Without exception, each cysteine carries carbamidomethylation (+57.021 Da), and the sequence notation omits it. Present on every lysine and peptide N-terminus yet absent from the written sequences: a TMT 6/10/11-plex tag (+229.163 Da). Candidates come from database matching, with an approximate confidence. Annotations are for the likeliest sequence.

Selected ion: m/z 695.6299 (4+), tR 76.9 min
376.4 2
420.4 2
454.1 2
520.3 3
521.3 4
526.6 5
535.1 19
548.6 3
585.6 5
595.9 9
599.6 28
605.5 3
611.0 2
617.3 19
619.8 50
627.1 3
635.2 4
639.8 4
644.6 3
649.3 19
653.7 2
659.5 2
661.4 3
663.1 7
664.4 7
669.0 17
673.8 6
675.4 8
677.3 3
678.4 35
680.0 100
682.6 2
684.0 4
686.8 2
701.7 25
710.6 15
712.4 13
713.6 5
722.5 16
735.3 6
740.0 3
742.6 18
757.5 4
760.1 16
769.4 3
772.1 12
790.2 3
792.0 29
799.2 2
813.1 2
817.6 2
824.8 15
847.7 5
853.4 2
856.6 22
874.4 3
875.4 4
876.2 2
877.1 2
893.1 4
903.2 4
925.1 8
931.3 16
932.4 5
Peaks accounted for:
m/z 599.6: b9(2+)
m/z 617.3: y16(3+)
m/z 619.8: y11(2+)
m/z 649.3: b10(2+)
m/z 669.0: y12(2+)
m/z 678.4: b4
m/z 701.7: y19(3+)
m/z 712.4: y8
m/z 713.6: y8+i
m/z 722.5: b11(2+) or b16(3+)
m/z 735.3: b5
m/z 742.6: y13(2+)
m/z 772.1: b12(2+)
m/z 792.0: y14(2+)
m/z 925.1: y16(2+)
Interpretation: GLYDGPVHEVM(ox)VPAKPGSGAPAR
Probability: 0.99
Modified residues: oxidation on M11
Chemical formula: C118[13C]8H201N31[15N]2O35S
Precursor error: +0.4 ppm
Cleavages seen: 8 of 22
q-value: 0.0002
From protein: Dihydropyrimidinase-related protein 4 (DPYSL4, O14531)
Position in protein: 497-519
Order not shown by the fragments: G1-D4, P6-V7, H8-E9, P13-K15, P16-R23

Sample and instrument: Biological source: Homo sapiens. Sample conditions: run type: fraction series; material: hiPSC-derived pancreatic endocrine cells and adult pancreatic islets (mixed in TMT pool); extract: basic pH reversed-phase peptide fraction. The protease used was trypsin. The instrument in this experiment was Orbitrap Fusion; ions were fragmented by CID. Low-resolution MS/MS; allow 0.5 m/z on fragment masses.